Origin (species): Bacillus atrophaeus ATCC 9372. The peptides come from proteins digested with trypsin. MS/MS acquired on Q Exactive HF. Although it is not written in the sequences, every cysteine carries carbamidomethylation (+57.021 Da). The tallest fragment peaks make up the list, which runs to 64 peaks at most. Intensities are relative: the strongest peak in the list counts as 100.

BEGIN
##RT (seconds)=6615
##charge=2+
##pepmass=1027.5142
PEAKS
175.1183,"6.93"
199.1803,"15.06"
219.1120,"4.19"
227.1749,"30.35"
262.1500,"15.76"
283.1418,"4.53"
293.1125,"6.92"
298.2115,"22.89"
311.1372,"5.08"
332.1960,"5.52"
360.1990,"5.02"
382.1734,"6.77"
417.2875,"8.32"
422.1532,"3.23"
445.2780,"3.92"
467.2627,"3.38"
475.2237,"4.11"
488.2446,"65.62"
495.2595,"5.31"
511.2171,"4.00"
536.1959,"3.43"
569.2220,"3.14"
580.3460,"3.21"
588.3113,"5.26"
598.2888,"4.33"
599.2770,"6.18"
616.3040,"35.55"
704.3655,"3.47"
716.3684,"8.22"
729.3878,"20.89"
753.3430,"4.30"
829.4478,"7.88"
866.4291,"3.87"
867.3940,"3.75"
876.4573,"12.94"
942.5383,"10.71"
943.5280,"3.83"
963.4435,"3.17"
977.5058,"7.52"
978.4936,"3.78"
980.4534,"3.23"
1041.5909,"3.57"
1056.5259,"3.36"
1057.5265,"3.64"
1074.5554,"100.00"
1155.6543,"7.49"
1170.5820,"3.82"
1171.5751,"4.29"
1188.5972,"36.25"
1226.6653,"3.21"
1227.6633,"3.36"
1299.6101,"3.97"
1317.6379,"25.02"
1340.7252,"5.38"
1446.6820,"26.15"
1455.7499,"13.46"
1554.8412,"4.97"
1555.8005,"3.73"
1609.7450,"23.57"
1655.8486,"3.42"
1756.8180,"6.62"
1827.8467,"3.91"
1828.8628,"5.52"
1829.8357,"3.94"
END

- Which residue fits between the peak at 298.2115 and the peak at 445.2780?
  Taking the difference yields 147.0665, in agreement with phenylalanine (F), residue mass 147.0684.

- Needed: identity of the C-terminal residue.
  Arginine, i.e. R.

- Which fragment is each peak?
  y1 +R	175.1183
y2 +S	262.1500
y4 +PE	488.2446
y5 +Q	616.3040
y6 +I	729.3878
y7 +F	876.4573
y8 +T	977.5058
y9 +P	1074.5554
y10 +N	1188.5972
y11 +E	1317.6379
y12 +E	1446.6820
y13 +Y	1609.7450
y14 +F	1756.8180
y15 +A	1827.8467
b2 +LL	227.1749
b3 +A	298.2115
b4 +F	445.2780
b7 +YEE	866.4291
y5-H2O	598.2888
y5-NH3	599.2770
y9-NH3	1057.5265
y10-H2O	1170.5820
y10-NH3	1171.5751
b8-NH3	963.4435
a2	199.1803
a4	417.2875
internal AF	219.1120
internal FY-CO	283.1418
internal YE	293.1125
internal FY	311.1372
internal LAF	332.1960
internal AFY	382.1734
internal YEE	422.1532
internal LAFY	495.2595
internal AFYE	511.2171
internal YEEN	536.1959
internal FYEE	569.2220
y15 iso1	1828.8628

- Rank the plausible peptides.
  LLAFYEENPTFIQPESR
Est. probability: 99%